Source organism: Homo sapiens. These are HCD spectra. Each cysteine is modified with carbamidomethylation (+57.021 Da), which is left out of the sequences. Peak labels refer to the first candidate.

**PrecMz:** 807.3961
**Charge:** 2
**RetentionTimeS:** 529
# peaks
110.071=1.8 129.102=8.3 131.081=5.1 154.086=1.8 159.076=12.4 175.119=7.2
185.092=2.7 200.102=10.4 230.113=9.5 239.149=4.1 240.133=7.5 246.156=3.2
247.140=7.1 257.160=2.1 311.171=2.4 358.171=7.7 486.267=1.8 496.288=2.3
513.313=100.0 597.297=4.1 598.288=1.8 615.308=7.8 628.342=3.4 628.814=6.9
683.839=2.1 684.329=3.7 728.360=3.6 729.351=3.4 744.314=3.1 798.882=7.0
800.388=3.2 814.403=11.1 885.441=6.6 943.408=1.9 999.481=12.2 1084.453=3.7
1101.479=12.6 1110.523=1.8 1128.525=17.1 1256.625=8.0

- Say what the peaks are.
  * 175.119 = y1 +R
* 246.156 = y2 +A
* 513.313 = y5 +PGL
* 628.342 = y6 +D
* 814.403 = y8 +GE
* 885.441 = y9 +A
* 999.481 = y10 +N
* 1128.525 = y11 +E
* 1256.625 = y12 +K
* 628.814 = y12++
* 728.360 = y14++ +AQ
* 159.076 = b2 +SA
* 230.113 = b3 +A
* 358.171 = b4 +Q
* 486.267 = b5 +K
* 615.308 = b6 +E
* 729.351 = b7 +N
* 800.388 = b8 +A
* 1101.479 = b11 +GED
* 496.288 = y5-NH3
* 1110.523 = y11-H2O
* 683.839 = y13-H2O++
* 684.329 = y13-NH3++
* 597.297 = b6-H2O
* 598.288 = b6-NH3
* 1084.453 = b11-NH3
* 131.081 = a2
* 798.882 = parent-NH3++
* 200.102 = int AQ
* 257.160 = int QK

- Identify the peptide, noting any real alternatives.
  SAAQKENAGEDPGLAR 0.99

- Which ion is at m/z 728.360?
  That's y14++ at m/z 728.360, in other words the last 14 residues (AQKENAGEDPGLAR), charge 2+.

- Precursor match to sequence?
  m/z (calc) = 807.3975; error = -1.8 ppm.

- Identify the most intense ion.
  The peak at m/z 513.313 is assigned to y5, which represents the last 5 residues (PGLAR), charge 1+.